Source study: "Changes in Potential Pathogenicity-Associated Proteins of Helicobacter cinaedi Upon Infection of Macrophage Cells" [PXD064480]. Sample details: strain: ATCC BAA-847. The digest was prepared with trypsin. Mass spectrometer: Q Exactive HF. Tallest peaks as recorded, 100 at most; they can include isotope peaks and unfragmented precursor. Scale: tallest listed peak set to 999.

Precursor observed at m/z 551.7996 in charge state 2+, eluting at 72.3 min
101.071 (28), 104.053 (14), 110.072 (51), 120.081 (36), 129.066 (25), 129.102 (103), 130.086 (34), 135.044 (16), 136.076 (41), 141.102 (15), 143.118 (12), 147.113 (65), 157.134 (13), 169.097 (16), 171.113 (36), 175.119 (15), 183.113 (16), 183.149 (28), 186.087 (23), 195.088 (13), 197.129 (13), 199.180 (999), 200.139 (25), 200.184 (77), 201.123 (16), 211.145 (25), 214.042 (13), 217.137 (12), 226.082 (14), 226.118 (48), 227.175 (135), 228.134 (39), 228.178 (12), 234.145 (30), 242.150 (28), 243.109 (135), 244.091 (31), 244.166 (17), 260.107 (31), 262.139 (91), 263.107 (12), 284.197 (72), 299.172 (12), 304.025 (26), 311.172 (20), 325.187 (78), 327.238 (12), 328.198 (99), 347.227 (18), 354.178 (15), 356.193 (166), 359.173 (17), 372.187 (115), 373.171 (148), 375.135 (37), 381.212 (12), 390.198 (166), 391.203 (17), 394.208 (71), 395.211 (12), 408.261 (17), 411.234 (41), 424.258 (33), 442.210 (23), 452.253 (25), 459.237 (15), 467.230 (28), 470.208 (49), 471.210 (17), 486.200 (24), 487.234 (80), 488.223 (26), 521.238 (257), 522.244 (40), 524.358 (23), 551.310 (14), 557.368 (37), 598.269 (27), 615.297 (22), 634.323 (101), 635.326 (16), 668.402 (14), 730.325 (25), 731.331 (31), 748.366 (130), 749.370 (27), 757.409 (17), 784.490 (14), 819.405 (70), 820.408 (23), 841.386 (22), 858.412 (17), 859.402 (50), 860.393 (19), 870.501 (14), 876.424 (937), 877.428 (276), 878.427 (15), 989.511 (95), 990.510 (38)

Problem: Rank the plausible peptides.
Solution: LIGANLMQDK
Probability: 99%

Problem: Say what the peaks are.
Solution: 199.18 is a2, 876.42 is y8, 877.43 is y8 iso1, 521.24 is y4, 390.20 is y3, 356.19 is internal IGAN, 373.17 is y3-NH3, 227.18 is b2, 243.11 is internal GAN, 748.37 is y6, 372.19 is y3-H2O, 129.10 is y1-H2O, 634.32 is y5, 989.51 is y9, 262.14 is y2, 487.23 is internal NLMQ, 200.18 is a2 iso1, 284.20 is b3, 819.41 is y7, 147.11 is y1, 859.40 is y8-NH3, 522.24 is y4 iso1, 228.13 is internal NL, 990.51 is y9 iso1, 375.14 is internal MQD, 171.11 is internal IG, 130.09 is y1-NH3, 244.09 is internal QD, 260.11 is internal MQ, 101.07 is imm. Q, 242.15 is internal IGA, 749.37 is y6 iso1, 129.07 is internal GA, 200.14 is internal NL-CO, 452.25 is b5-NH3, 820.41 is y7 iso1, 186.09 is internal AN, 359.17 is internal NLM, 391.20 is y3 iso1, 858.41 is y8-H2O, 635.33 is y5 iso1, 878.43 is y8 iso2, 104.05 is imm. M, 228.18 is b2 iso1, 143.12 is internal IG-CO, 299.17 is internal ANL